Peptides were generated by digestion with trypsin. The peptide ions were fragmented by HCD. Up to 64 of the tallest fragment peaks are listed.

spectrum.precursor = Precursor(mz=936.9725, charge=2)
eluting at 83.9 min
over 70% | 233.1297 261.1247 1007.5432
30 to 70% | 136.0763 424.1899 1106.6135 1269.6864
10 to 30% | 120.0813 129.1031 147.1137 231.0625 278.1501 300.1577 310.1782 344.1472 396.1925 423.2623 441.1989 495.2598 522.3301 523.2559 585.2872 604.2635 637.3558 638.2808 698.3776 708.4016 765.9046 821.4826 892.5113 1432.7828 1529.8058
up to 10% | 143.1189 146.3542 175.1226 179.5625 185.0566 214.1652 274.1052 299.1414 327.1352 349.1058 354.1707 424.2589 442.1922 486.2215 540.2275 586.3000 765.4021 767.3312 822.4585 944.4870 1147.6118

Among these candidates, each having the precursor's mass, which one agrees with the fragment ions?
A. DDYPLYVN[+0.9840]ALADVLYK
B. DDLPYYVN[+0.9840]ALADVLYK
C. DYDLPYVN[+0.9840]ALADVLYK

B fits best. Matched b and y ion counts: 14 for A, 18 for B and 13 for C.

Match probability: 0.99
Fragment ions: 147.1137 [y1]; 310.1782 [y2]; 423.2623 [y3]; 522.3301 [y4]; 637.3558 [y5]; 708.4016 [y6]; 821.4826 [y7]; 892.5113 [y8]; 1007.5432 [y9]; 1106.6135 [y10]; 1269.6864 [y11]; 1529.8058 [y13]; 765.4021 [y13^2]; 231.0625 [b2]; 344.1472 [b3]; 441.1989 [b4]; 604.2635 [b5]; 767.3312 [b6]; 129.1031 [y1-H2O]; 233.1297 [internal PY-CO]; 261.1247 [internal PY]; 299.1414 [internal YY-CO]; 300.1577 [internal N[+0.9840]AL]; 327.1352 [internal YY]; 424.1899 [internal PYY]; 523.2559 [internal PYYV]; 638.2808 [internal PYYVN[+0.9840]]; 136.0763 [imm. Y]; 765.9046 [y13^2+i]